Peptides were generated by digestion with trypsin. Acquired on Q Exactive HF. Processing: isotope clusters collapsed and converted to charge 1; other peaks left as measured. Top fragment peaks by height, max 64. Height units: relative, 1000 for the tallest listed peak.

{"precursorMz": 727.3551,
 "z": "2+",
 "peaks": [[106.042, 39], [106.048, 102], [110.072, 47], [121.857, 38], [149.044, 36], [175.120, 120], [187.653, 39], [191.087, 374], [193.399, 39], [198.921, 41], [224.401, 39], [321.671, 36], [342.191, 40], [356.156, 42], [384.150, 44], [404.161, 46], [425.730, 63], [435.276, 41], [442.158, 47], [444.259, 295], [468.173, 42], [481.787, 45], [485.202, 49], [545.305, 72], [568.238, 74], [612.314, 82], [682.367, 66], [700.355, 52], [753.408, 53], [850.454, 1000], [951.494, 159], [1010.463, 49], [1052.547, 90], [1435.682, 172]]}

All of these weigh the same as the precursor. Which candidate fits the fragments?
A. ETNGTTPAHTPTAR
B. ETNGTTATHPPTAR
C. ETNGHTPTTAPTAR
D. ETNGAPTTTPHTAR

The answer is A. Compare the matched b and y ions: 11 for A, 8 for B, 5 for C and 4 for D.

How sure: 99%
Peak labels: [(175.120, "y1 +R"), (444.259, "y4 +PTA"), (545.305, "y5 +T"), (682.367, "y6 +H"), (753.408, "y7 +A"), (850.454, "y8 +P"), (425.730, "y8^2+"), (951.494, "y9 +T"), (1052.547, "y10 +T"), (612.314, "y12^2+ +NG"), (1010.463, "b10"), (384.150, "b4-H2O"), (485.202, "b5-H2O"), (110.072, "immonium H")]